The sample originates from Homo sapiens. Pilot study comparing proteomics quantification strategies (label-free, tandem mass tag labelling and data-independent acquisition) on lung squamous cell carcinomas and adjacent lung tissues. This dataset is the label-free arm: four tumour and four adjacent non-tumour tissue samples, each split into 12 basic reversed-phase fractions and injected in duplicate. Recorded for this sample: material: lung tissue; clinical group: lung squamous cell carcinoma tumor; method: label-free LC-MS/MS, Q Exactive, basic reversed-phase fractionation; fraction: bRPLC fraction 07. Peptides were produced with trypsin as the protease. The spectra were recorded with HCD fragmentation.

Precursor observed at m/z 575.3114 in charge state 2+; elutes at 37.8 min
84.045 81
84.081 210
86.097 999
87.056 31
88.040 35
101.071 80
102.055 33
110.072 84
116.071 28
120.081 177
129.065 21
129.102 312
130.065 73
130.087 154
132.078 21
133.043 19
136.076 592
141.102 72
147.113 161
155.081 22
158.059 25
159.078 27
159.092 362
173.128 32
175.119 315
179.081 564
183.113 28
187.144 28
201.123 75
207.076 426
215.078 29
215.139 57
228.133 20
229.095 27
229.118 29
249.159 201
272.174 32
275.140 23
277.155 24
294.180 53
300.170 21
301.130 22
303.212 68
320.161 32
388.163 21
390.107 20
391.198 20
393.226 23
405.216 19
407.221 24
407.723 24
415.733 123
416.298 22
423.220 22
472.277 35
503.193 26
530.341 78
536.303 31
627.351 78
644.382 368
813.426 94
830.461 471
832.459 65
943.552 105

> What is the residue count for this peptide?
Its length is 8 residues.

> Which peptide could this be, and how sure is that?
1) [Carbamyl]-YLWNNIKR, almost certain, 99%

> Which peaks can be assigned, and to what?
imm L/I	86.097
imm Y	136.076
a1	179.081
y6	830.461
b1	207.076
y5	644.382
imm W	159.092
y1	175.119
imm K-NH3	84.081
y6 2+	415.733
y7	943.552
y6-NH3	813.426
y5-NH3	627.351
y4	530.341
y2	303.212
y7 2+	472.277
b2	320.161
internal LW-CO	272.174
imm N	87.056
internal NN	229.095
y6-NH3 2+ M+1	407.723
y6-NH3 2+	407.221
y3	416.298
internal WN	301.130
internal LW	300.170
internal NI	228.133

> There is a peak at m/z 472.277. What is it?
That's y7 2+ at m/z 472.277, in other words the last 7 residues (LWNNIKR), charge 2+.

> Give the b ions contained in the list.
b1 and b2.